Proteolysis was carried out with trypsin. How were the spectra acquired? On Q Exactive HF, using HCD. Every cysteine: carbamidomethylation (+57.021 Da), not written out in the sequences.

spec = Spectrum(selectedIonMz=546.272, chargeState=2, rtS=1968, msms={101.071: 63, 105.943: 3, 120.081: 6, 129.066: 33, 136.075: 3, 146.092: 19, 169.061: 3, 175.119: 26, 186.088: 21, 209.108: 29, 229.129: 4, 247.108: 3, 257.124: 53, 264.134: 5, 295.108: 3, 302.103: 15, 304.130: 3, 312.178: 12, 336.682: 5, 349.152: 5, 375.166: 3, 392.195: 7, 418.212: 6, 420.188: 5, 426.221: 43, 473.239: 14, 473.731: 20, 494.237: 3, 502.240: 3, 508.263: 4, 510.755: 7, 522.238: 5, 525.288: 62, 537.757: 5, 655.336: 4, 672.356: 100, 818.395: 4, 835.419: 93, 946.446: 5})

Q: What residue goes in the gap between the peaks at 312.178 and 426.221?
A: The spacing comes out at 114.043. That corresponds to asparagine (N), residue mass 114.043.

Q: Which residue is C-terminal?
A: Residue: arginine (R).

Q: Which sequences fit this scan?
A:
1. AGQYFVNHR (firm)

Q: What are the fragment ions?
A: y1+ (175.119), y2+ (312.178), y3+ (426.221), y4+ (525.288), y5+ (672.356), y5++ (336.682), y6+ (835.419), y6++ (418.212), y8++ (510.755), b2+ (129.066), b3+ (257.124), b4+ (420.188), y4-NH3+ (508.263), y5-NH3+ (655.336), y6-NH3+ (818.395), y7-NH3+ (946.446), y7-NH3++ (473.731), y8-NH3++ (502.240), a2+ (101.071), a3+ (229.129), a4+ (392.195), precursor-NH3++ (537.757), GQ internal (186.088), GQY internal (349.152), imm F (120.081), imm Y (136.075)